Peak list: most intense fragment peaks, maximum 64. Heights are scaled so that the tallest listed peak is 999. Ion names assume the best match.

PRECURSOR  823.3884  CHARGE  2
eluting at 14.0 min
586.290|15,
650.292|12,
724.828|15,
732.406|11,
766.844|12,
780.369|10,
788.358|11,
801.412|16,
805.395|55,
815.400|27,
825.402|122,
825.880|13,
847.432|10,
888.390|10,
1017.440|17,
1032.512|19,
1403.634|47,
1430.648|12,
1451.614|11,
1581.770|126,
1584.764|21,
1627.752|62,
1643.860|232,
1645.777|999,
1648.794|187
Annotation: 586.29 (y5-CH4SO), 650.29 (y5), 766.84 (y12++), 888.39 (y7), 1017.44 (y8), 1403.63 (y11)
Top hit: IESWLETHAM[+15.9949]QER
Posterior probability: 90%
Modifications: oxidation on M10 | Chemical formula: C70H108N20O24S | Precursor error: +3.4 ppm | Bonds covered: 5 of 12 | From protein: (E3-independent) E2 ubiquitin-conjugating enzyme UBE2O (Ube2o, Q6ZPJ3) | Position in protein: 1139-1151 | Organism: Mus musculus | Measured neutral mass: 1644.762 Da | Residues the ladder does not order: S3-L5, T7-H8, A9-R13

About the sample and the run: Organism: Mus musculus. Recorded for this sample: extract: BONCAT-labelled protein enrichment (DBCO beads). Peptides were produced with trypsin as the protease. The mass spectrometer was timsTOF Pro.